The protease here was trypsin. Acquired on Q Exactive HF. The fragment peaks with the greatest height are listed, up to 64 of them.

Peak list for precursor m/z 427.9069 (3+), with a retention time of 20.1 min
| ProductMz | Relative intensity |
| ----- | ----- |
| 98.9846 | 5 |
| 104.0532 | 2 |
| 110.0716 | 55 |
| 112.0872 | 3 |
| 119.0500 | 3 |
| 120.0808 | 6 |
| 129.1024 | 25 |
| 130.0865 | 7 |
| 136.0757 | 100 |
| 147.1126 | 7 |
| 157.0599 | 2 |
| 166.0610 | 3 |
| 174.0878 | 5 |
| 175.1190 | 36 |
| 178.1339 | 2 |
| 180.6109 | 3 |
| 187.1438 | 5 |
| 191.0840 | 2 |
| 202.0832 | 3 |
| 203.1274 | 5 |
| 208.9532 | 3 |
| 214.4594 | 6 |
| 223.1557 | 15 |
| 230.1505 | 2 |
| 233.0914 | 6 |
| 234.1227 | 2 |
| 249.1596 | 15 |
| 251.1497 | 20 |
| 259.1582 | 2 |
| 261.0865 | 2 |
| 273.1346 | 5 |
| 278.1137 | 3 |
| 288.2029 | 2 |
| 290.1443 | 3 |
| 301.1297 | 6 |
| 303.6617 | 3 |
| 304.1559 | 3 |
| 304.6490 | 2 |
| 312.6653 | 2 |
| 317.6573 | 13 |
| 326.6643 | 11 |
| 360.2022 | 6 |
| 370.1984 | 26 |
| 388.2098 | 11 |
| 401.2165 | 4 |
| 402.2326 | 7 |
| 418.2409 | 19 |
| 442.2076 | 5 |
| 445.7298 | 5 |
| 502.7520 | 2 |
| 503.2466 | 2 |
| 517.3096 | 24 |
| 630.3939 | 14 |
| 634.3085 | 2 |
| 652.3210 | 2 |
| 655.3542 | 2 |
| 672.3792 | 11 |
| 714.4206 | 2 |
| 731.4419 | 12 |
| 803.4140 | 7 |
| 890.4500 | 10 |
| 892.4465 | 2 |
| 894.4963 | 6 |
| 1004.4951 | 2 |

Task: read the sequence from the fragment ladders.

In neutral form, the 3+ precursor at m/z 427.9069 has a mass of 1280.699 Da.

y ladder, starting at 19.018 for water plus a proton, read from the C-terminus:
y1 175.1190: +156.1012 = R
y2 290.1443: +115.0253 = D
y3 418.2409: +128.0966 = K
y4 517.3096: +99.0687 = V
y5 630.3939: +113.0843 = L/I
y6 731.4419: +101.0480 = T
y7 894.4963: +163.0544 = Y
Last y ion to whole peptide (MH+): 387.21 = a stretch of undetermined residues

Stepping through the b ions from the N-terminus, beginning from a proton (1.007):
b2 251.1497: +250.1424 = maybe H + L/I; order not shown
b3 388.2098: +137.0601 = H
b5 652.3210: +264.1112 = maybe T + Y; order not shown

That gives <gap 250.1424>HYTLVKDR; these steps do not settle the rest. I and L are not distinguished.

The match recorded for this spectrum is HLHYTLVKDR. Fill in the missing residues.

HL accounts for the 250.1424 gap (calc. 250.143).
The peptide's calculated mass is 1280.699 Da.

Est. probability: 99%
Fragment assignments:
- 110.0716: immonium H
- 112.0872: immonium R-17
- 136.0757: immonium Y
- 175.1190: y1
- 223.1557: a2
- 251.1497: b2
- 259.1582: y4^2
- 273.1346: internal HY-28
- 290.1443: y2
- 301.1297: internal HY
- 317.6573: b5-18^2
- 326.6643: b5^2
- 370.1984: b3-18
- 388.2098: b3
- 401.2165: y3-17
- 418.2409: y3
- 517.3096: y4
- 630.3939: y5
- 634.3085: b5-18
- 652.3210: b5
- 714.4206: y6-17
- 731.4419: y6
- 894.4963: y7
Further peaks fit a co-eluting peptide: LYNSMNRPGTK (3+, m/z 427.55): y1 147.1126, y4 402.2326, y6 672.3792, y7 803.4140, y8 890.4500, y9 1004.4951